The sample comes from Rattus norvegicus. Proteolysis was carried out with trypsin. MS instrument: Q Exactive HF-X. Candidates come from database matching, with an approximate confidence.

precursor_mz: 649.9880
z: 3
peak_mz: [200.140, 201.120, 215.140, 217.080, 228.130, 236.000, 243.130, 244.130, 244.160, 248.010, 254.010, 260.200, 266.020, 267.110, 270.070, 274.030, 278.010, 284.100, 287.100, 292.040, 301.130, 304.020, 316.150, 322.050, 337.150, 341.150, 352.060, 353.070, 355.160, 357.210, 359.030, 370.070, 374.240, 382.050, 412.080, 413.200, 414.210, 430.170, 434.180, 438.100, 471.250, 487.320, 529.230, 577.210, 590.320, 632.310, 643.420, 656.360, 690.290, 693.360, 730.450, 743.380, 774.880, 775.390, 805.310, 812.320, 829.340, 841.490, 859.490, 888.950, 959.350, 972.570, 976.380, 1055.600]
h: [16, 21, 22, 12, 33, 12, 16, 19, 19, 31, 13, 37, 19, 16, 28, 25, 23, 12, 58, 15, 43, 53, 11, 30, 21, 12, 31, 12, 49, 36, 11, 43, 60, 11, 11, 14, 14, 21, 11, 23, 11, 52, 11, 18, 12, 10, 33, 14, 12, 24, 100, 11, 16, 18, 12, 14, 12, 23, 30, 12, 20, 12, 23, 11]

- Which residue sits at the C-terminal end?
  K, that is, lysine.

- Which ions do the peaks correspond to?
  244.130 → int. SGV
260.200 → y2
267.110 → int. HE
270.070 → b3-NH3
287.100 → b3
301.130 → int. YH
357.210 → y3-NH3
374.240 → y3
430.170 → int. YHE
487.320 → y4
577.210 → int. YHEM(+15.99)
643.420 → y6
693.360 → y12^2
730.450 → y7
774.880 → y13^2
812.320 → b7-NH3
829.340 → b7
841.490 → y8-H2O
859.490 → y8
888.950 → y15^2
959.350 → b8-NH3
972.570 → y9
976.380 → b8

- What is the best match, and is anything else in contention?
  - GNDLYHEM(+15.99)IESGVINLK (confidence 0.99)

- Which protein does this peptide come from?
  ATP synthase F(1) complex catalytic subunit beta, mitochondrial (Atp5f1b, P10719), residues 243 to 259 (shared; other genes: 1).